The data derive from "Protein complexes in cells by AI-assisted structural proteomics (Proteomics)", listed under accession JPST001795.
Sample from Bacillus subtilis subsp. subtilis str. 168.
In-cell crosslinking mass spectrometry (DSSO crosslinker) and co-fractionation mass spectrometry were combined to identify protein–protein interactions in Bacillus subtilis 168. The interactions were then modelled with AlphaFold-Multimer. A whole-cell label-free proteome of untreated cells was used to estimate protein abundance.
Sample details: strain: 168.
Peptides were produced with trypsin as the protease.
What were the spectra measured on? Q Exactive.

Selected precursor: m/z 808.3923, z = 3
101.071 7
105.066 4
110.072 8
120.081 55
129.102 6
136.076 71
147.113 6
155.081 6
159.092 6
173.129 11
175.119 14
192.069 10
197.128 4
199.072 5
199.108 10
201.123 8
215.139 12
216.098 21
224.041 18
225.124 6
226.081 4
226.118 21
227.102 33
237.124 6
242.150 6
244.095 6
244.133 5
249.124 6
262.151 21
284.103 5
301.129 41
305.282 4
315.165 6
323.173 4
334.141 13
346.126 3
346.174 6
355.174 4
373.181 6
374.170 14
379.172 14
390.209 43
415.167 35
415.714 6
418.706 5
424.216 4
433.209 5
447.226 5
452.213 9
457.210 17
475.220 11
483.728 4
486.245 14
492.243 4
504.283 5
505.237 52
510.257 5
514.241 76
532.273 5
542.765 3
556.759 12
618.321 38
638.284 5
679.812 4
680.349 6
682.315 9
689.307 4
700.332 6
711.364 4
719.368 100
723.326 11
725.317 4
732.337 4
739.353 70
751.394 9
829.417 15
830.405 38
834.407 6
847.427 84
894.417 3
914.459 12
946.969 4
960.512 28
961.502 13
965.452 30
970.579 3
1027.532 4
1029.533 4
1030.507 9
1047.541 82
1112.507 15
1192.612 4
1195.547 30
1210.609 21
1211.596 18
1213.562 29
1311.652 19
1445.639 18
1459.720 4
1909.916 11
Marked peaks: 175.119 (y1); 262.151 (y2); 390.209 (y3); 505.237 (y4); 618.321 (y5); 719.368 (y6); 847.427 (y7); 424.216 (y7^2); 960.512 (y8); 1047.541 (y9); 1210.609 (y10); 1311.652 (y11); 1909.916 (y17); 301.129 (b2); 514.241 (b4); 739.353 (b7); 418.706 (b8^2); 965.452 (b9); 1112.507 (b10); 556.759 (b10^2); 1213.562 (b11); 732.337 (b13^2); 373.181 (y3-NH3); 829.417 (y7-H2O); 830.405 (y7-NH3); 1029.533 (y9-H2O); 1030.507 (y9-NH3); 834.407 (y14-NH3^2); 1195.547 (b11-H2O); 679.812 (b12-H2O^2); 1445.639 (b13-H2O); 723.326 (b13-H2O^2); 894.417 (b16-H2O^2); 486.245 (a4); 155.081 (PG internal); 173.129 (SI-CO internal); 197.128 (VP internal); 199.108 (PE-CO internal); 201.123 (SI internal); 215.139 (TI internal); 216.098 (QS internal); 226.118 (PGA internal); 227.102 (PE internal); 242.150 (IQ internal); 244.095 (DQ internal); 249.124 (FT internal); 323.173 (PGAP internal); 374.170 (PEF internal); 452.213 (PGAPE internal); 475.220 (PEFT internal); 492.243 (YSIQ internal); 638.284 (PEFTY internal); 725.317 (PEFTYS internal); 101.071 (immonium Q); 110.072 (immonium H); 120.081 (immonium F); 136.076 (immonium Y)
Match: YHNVPGAPEFTYSIQTIDQSR
Chance of being right: 99%
Modifications: none
Molecular formula: C108H159N29O35
Theoretical neutral mass: 2422.1553 Da
Mass error: -0.1 ppm
Source protein: NADH dehydrogenase-like protein YutJ (yutJ, O32117)
Order not fixed by the main ion series: Y1-H2, N3-V4, P5-A7